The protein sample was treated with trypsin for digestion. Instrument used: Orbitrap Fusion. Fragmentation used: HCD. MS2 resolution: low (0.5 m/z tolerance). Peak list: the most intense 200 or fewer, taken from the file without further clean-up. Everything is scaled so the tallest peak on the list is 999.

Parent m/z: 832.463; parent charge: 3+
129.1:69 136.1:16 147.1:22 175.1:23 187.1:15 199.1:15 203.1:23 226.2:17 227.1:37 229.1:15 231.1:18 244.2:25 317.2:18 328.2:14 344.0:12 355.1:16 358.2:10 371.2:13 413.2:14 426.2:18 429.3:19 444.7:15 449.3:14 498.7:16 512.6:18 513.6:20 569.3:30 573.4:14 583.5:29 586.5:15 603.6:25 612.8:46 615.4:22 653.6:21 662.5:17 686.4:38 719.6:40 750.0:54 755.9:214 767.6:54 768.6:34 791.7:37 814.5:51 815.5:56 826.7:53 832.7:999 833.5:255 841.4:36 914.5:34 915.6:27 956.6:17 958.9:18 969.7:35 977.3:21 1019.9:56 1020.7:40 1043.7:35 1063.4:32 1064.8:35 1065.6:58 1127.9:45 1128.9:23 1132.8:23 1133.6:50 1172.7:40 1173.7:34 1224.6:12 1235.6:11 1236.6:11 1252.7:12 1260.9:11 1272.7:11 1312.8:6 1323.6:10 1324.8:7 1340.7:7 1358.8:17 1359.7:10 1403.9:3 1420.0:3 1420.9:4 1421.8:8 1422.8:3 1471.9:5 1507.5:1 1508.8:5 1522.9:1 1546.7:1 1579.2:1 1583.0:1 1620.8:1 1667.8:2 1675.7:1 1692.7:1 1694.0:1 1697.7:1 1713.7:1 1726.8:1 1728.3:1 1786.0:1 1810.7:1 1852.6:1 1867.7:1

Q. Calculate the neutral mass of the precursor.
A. Applying (m/z − 1.00728) × 3 yields 2494.367 Da.

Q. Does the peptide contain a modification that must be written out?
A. No reportable modification.

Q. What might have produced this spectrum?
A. LKESSHSGVVLSVEEVEAGLKGLK [confident]

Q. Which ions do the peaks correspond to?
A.
mz,ion
147.1,y1
317.2,y3
615.4,y6
686.4,y7
344.0,y7++
815.5,y8
914.5,y9
1043.7,y10
1172.7,y11
1358.8,y13
1471.9,y14
1019.9,y20++
1063.4,y21++
1127.9,y22++
371.2,b3
569.3,b11++
1224.6,b12
612.8,b12++
1323.6,b13
662.5,b13++
791.7,b15++
841.4,b16++
969.7,b19++
129.1,y1-H2O
1340.7,y13-H2O
653.6,b13-H2O++
1173.7,y11 13C
1359.7,y13 13C